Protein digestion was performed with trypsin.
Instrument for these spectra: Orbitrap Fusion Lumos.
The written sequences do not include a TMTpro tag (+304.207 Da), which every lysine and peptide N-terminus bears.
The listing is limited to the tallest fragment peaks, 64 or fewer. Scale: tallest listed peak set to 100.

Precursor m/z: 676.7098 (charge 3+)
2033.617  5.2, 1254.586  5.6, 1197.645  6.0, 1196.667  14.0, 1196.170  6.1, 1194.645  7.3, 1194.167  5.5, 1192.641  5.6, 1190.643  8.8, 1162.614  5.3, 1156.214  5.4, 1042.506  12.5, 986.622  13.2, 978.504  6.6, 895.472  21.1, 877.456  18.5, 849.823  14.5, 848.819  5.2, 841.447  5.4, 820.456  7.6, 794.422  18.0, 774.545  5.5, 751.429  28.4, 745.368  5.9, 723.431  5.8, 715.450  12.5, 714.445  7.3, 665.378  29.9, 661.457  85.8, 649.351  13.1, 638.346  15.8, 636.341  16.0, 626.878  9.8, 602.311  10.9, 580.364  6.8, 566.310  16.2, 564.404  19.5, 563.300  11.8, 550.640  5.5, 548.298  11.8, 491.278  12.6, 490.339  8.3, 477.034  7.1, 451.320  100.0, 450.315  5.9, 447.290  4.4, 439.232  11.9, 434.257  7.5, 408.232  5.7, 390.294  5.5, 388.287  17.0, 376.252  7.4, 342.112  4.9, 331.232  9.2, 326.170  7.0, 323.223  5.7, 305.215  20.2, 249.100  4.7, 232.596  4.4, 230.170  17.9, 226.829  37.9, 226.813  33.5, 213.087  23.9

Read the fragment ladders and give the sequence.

With a charge of 3+, the precursor at m/z 676.7098 amounts to 2027.108 Da as a neutral molecule.

y series (read from the C-terminus; start 19.018, water plus a proton):
y1 451.320: +432.302 = K(+304.21)
y2 564.404: +113.084 = L/I
y3 661.457: +97.053 = P
y4 774.545: +113.088 = L/I
y6 986.622: +212.077 = a gap (could be D + P, in either order)
Beyond the last y ion, up to the whole peptide (MH+): 1041.49 = residues left unassigned

We read the b series from the N-terminus, starting from a proton (1.007):
b(n) 566.310: +565.303 = a gap (could be F + N, or M(+15.99) + N, after taking off the terminal +304.21, in either order)
b(n) 665.378: +99.068 = V
b(n) 794.422: +129.044 = E
b(n) 895.472: +101.050 = T
b(n) 1042.506: +147.034 = M(+15.99)
b(n) 1254.586: +212.080 = a gap (could be D + P, in either order)

Sequence with mass gaps: [gap 565.303]VETM(ox)[gap 212.080]LPLK. I and L are not distinguished.

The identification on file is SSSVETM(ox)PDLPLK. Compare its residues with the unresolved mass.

The gap of 565.303 is (tmtpro)-SSS, calculated 565.303.
The gap of 212.080 is PD, calculated 212.080.
Whole peptide: calculated 2027.111 Da, measured 2027.108.

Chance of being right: 99%
Peak identities: 451.320 y1, 564.404 y2, 661.457 y3, 331.232 y3++, 774.545 y4, 986.622 y6, 566.310 b3, 665.378 b4, 794.422 b5, 895.472 b6, 1042.506 b7, 1254.586 b9, 548.298 b3-H2O, 877.456 b6-H2O, 978.504 b7-CH4SO, 213.087 PD internal, 326.170 PDL internal, 305.215 cleaved tag